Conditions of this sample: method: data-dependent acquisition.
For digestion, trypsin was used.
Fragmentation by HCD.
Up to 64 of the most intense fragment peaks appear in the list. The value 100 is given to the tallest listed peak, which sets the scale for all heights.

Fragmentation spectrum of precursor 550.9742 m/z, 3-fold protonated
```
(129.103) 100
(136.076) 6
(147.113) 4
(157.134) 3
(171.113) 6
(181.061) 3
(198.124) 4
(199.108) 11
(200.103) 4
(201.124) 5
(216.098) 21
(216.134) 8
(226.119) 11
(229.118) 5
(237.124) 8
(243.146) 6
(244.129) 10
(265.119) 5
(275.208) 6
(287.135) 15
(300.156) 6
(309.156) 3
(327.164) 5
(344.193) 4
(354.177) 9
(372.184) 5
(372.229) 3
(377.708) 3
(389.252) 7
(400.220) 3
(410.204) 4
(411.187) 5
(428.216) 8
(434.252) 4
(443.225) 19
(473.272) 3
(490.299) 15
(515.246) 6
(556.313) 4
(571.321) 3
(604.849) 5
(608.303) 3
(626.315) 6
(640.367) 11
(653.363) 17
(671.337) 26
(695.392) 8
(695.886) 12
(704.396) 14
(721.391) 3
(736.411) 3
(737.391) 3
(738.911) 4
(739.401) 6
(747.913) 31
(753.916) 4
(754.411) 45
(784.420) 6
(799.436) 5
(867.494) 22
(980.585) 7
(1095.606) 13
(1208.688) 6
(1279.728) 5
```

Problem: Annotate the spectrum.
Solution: 147.113 (y1); 275.208 (y2); 389.252 (y3); 490.299 (y4); 653.363 (y5); 754.411 (y6); 377.708 (y6++); 867.494 (y7); 434.252 (y7++); 980.585 (y8); 1095.606 (y9); 1208.688 (y10); 604.849 (y10++); 1279.728 (y11); 640.367 (y11++); 704.396 (y12++); 747.913 (y13++); 244.129 (b2); 372.184 (b3); 443.225 (b4); 556.313 (b5); 671.337 (b6); 784.420 (b7); 372.229 (y3-NH3); 473.272 (y4-NH3); 737.391 (y6-NH3); 695.392 (y12-H2O++); 695.886 (y12-NH3++); 738.911 (y13-H2O++); 739.401 (y13-NH3++); 226.119 (b2-H2O); 354.177 (b3-H2O); 129.103 (a1); 216.134 (a2); 344.193 (a3); 200.103 (internal-QA); 201.124 (internal-LD-CO); 216.098 (internal-SQ); 229.118 (internal-LD); 237.124 (internal-TY-CO); 243.146 (internal-NK); 265.119 (internal-TY); 287.135 (internal-SQA); 300.156 (internal-ALD); 400.220 (internal-SQAL); 428.216 (internal-QALD); 136.076 (Imm-Y)

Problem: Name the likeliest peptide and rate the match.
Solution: (cam)-VSQALDILTYTNKK (highly likely, 90%)

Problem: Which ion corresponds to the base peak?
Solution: m/z 129.103 is labelled a1, which refers to the first residue (V), charge 1+, minus CO.

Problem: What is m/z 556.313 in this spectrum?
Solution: m/z 556.313 is due to b5, that is, the first 5 residues (VSQAL), charge 1+.

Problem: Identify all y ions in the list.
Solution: y1, y2, y3, y4, y5, y6, y7, y8, y9, y10, y11, y12 and y13.